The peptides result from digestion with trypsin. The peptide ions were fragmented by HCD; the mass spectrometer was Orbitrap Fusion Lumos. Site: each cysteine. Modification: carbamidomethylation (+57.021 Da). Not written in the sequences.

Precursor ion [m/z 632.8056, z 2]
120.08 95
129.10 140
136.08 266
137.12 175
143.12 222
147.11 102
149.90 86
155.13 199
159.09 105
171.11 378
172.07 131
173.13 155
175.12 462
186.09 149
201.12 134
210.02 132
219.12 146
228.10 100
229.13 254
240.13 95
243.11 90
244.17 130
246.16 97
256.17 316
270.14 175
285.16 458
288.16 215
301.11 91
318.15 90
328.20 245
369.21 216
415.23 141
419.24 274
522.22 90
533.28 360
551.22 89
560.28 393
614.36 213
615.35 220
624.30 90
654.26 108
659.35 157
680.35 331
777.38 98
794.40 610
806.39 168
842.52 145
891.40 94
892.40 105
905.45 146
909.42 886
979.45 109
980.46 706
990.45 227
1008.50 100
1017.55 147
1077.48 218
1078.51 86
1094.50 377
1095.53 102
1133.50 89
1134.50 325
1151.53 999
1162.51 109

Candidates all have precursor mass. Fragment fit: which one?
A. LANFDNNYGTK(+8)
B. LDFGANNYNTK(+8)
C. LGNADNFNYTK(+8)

Option C, LGNADNFNYTK(+8). The b and y ions that match come to 3 for A, 4 for B and 12 for C.

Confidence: 99%
Peak assignments: [(120.08, "immonium F"), (136.08, "immonium Y"), (137.12, "y(1)-H2O"), (143.12, "a(2)"), (155.13, "y(1)"), (171.11, "b(2)"), (172.07, "int GN"), (186.09, "int NA"), (243.11, "int GNA"), (256.17, "y(2)"), (285.16, "b(3)"), (301.11, "int NAD"), (419.24, "y(3)"), (533.28, "y(4)"), (680.35, "y(5)"), (794.40, "y(6)"), (892.40, "y(7)-NH3"), (909.42, "y(7)"), (980.46, "y(8)"), (1077.48, "y(9)-NH3"), (1094.50, "y(9)"), (1133.50, "y(10)-H2O"), (1134.50, "y(10)-NH3"), (1151.53, "y(10)")]